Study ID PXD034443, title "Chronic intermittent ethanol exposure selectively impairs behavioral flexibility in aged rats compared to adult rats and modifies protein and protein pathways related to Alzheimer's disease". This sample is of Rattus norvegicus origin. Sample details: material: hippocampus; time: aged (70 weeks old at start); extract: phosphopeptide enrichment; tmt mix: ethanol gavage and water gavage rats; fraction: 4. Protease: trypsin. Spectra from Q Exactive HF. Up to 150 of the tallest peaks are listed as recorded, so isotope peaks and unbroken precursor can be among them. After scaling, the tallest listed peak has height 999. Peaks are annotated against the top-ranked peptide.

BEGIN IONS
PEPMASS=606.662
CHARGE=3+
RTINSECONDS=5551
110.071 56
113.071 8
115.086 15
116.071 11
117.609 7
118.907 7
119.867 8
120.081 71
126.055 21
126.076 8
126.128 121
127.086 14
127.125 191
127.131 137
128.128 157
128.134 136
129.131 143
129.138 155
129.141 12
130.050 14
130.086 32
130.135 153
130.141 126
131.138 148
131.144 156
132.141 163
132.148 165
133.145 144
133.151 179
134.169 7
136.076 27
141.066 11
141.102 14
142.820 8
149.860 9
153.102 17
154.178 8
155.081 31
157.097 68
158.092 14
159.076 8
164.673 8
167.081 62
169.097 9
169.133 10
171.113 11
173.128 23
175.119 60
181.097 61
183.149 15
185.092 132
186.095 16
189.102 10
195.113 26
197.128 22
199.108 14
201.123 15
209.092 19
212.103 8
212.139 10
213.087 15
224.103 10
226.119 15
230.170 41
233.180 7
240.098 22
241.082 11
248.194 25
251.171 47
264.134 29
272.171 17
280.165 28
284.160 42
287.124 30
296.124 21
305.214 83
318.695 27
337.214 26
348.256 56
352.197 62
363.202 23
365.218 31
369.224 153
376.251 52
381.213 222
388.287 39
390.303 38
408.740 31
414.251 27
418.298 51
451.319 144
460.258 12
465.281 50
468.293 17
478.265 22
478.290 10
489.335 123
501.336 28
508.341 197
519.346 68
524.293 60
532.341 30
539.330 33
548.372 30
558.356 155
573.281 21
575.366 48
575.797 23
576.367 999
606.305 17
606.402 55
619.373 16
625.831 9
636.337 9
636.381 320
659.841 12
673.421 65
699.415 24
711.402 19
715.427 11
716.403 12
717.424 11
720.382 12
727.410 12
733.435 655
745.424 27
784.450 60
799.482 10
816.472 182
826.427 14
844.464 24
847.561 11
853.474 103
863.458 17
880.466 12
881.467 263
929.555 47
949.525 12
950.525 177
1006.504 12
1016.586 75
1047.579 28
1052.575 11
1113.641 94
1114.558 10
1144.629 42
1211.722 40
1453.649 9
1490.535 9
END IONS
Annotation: 120.081 -> imm F, 126.128 -> tag reporter, 127.125 -> tag reporter, 127.131 -> tag reporter, 128.128 -> tag reporter, 128.134 -> tag reporter, 129.131 -> tag reporter, 129.138 -> tag reporter, 129.141 -> tag reporter, 130.135 -> tag reporter, 130.141 -> tag reporter, 131.138 -> tag reporter, 131.144 -> tag reporter, 132.141 -> tag reporter, 132.148 -> tag reporter, 133.145 -> tag reporter, 133.151 -> tag reporter, 305.214 -> tag ion, 390.303 -> a1+, 418.298 -> b1+, 451.319 -> y1+, 501.336 -> b2-H2O+, 508.341 -> y2+, 519.346 -> b2+, 524.293 -> y7-H3PO4++, 548.372 -> a3+, 558.356 -> b3-H2O+, 573.281 -> y7++, 576.367 -> b3+, 619.373 -> y3-H2O+, 673.421 -> b4+, 784.450 -> y4+, 853.474 -> y5-H3PO4+, 950.525 -> y6-H3PO4+, 1047.579 -> y7-H3PO4+, 1144.629 -> y8-H3PO4+
Candidates, best first: {"(+304.21)-LTGPPPS(+79.97)FEGK(+304.21)": "99%"}
Mods: a TMTpro tag on the N-terminus, phosphorylation on S7 and a TMTpro tag on K11 | Elemental formula: C68[13C]14H131N14[15N]4O25P | Explained intensity: 51% | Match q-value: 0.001 | Protein match: Uracil nucleotide/cysteinyl leukotriene receptor (Gpr17, Q09QM4) | Protein's organism: Rattus norvegicus | Measured neutral mass: 1816.964 Da | Residues the ladder does not order: P5-S7, F8-E9